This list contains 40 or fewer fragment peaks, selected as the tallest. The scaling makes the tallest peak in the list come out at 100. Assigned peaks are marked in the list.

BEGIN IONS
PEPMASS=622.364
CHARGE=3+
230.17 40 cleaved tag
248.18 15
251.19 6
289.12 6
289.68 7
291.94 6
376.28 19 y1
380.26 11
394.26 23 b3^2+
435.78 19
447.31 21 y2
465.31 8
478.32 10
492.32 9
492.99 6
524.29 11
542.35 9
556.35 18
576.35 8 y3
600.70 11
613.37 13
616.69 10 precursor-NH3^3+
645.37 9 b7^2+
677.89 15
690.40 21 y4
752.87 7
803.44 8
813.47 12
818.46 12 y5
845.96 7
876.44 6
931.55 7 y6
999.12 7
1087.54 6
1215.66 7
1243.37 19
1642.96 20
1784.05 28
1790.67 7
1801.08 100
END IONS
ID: (+229.16)-K(+229.16)AEM(+15.99)LQNEAK(+229.16) [firm]
PTMs: a TMT 6/10/11-plex tag on the N-terminus, a TMT 6/10/11-plex tag on K1, oxidation on M4 and a TMT 6/10/11-plex tag on K10
Molecular formula: C72[13C]12H144N17[15N]3O24S
Explained intensity: 29%
Bond coverage: 7 of 9
Taxon: Canis lupus
Precursor neutral mass: 1864.070 Da
Residues the ladder does not order: K1-E3

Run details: The material is from Canis lupus familiaris. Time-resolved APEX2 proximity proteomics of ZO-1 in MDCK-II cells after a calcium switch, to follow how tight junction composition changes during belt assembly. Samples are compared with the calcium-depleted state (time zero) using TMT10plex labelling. The sample: strain: MDCK-II. Protease: trypsin. Data were collected on Orbitrap Fusion Lumos.